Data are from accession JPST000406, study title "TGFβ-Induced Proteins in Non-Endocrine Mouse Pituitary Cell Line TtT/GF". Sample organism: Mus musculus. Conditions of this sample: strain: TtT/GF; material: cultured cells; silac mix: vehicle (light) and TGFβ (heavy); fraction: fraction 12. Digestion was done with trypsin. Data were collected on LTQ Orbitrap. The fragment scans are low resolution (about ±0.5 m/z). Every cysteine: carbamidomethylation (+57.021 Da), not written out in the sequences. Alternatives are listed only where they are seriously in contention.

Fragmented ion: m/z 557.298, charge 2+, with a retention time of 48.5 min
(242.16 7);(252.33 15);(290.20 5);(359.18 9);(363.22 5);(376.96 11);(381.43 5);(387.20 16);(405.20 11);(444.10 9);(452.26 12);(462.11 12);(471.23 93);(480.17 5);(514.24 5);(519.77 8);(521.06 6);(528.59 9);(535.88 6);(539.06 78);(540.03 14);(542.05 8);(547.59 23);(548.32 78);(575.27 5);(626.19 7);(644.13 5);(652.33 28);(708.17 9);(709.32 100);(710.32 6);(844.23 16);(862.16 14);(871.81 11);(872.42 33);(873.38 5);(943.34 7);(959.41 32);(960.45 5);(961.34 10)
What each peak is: y4 at 452.26; y5 at 539.06; y6 at 652.33; y7 at 709.32; y8 at 872.42; y9 at 959.41; y9++ at 480.17; b3 at 242.16; b4 at 405.20; b5 at 462.11; b6 at 575.27; b10 at 961.34; y3-H2O at 363.22; y9-H2O++ at 471.23; y10-H2O++ at 519.77; b4-H2O at 387.20; b5-H2O at 444.10; b7-H2O at 644.13; b9-H2O at 844.23; b10-H2O at 943.34; precursor-H2O++ at 548.32; y5 isotope at 540.03; y7 isotope at 710.32; y8 isotope at 873.38; y9 isotope at 960.45
First choice: GPSYGLSAEVK(+6.02)
Reliability: very strong
Modifications: a heavy SILAC label on K11 | Backbone bonds with an ion: 7 of 10 | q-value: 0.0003 | Neutral mass: 1112.581 Da